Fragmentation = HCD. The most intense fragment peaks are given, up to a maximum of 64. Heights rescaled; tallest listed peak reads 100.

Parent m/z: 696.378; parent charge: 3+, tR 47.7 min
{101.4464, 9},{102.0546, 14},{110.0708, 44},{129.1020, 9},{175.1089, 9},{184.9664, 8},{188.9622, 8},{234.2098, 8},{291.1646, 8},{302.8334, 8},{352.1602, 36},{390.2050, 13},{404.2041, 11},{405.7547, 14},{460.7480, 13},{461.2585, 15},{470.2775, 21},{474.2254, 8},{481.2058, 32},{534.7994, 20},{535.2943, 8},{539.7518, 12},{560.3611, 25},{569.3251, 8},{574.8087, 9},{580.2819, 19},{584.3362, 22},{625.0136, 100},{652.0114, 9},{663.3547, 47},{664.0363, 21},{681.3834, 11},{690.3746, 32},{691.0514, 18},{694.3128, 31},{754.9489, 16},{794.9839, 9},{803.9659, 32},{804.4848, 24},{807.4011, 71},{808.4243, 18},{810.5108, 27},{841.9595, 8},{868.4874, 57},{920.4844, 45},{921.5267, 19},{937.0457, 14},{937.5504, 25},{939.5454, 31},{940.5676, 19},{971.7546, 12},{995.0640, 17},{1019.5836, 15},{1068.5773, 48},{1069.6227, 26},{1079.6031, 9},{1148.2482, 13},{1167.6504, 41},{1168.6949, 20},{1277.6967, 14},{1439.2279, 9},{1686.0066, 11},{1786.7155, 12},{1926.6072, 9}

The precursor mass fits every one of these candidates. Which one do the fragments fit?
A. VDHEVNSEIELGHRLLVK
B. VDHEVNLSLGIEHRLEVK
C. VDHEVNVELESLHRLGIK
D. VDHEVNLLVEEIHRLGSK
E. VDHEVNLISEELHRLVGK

VDHEVNLLVEEIHRLGSK, option D. Match counts for b and y ions: 6 for A, 8 for B, 6 for C, 20 for D and 12 for E.

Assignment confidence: very high, 99%
Assignments:
102.0546: immonium E
110.0708: immonium H
129.1020: y1-H2O
291.1646: y3
352.1602: b3
404.2041: b7++
405.7547: y7++
460.7480: b8++
461.2585: y8-H2O++
470.2775: y8++
481.2058: b4
534.7994: y9++
560.3611: y5
574.8087: b10++
580.2819: b5
584.3362: y10++
625.0136: y16+++
663.3547: y17+++
690.3746: parent-H2O+++
694.3128: b6
803.9659: y14++
807.4011: b7
868.4874: y15++
920.4844: b8
921.5267: y8-H2O
939.5454: y8
1068.5773: y9
1167.6504: y10